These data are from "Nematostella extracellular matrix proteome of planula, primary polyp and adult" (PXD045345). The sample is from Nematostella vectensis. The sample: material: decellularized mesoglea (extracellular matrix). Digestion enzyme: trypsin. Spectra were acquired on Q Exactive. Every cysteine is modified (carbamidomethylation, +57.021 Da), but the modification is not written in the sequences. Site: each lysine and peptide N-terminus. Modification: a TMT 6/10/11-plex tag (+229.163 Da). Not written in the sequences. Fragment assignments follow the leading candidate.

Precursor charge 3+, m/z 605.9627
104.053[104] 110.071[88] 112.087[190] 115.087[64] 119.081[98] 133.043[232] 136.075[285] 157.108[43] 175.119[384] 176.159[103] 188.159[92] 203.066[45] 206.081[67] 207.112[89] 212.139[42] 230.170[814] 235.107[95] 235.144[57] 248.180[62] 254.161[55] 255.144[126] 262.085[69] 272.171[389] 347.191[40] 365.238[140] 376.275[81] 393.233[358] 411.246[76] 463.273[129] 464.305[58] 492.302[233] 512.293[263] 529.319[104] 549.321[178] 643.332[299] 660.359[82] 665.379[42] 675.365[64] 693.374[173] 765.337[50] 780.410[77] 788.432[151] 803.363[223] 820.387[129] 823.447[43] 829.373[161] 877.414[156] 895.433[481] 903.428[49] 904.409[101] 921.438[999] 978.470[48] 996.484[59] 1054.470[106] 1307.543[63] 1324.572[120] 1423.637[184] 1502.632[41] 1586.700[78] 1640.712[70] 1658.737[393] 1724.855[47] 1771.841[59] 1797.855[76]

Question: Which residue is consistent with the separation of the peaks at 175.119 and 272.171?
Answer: The residue matching the gap of 97.052 is proline (P), residue mass 97.053.

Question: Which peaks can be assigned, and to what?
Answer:
175.12 → y1 +R
272.17 → y2 +P
529.32 → y4 +TR
660.36 → y5 +M
820.39 → y6 +C
921.44 → y7 +T
1324.57 → y12
1423.64 → y13 +V
393.23 → b1 +Y
492.30 → b2 +V
549.32 → b3 +G
693.37 → b5 +GS
780.41 → b6 +S
895.43 → b7 +D
996.48 → b8 +T
157.11 → y1-H2O
254.16 → y2-H2O
255.14 → y2-NH3
411.25 → y3-NH3
512.29 → y4-NH3
643.33 → y5-NH3
803.36 → y6-NH3
903.43 → y7-H2O
904.41 → y7-NH3
1307.54 → y12-NH3
675.37 → b5-H2O
978.47 → b8-H2O
365.24 → a1
464.31 → a2
665.38 → a5
203.07 → internal-SD
262.09 → internal-TC
104.05 → immonium M
112.09 → immonium R-NH3
133.04 → immonium C(cam)
136.08 → immonium Y
230.17 → whole tag

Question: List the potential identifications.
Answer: YVGGSSDTCMTRPR - very high, 99%

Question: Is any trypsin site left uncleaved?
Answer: No missed sites.

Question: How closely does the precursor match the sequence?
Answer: m/z (calc) = 605.9608; error = +3.1 ppm.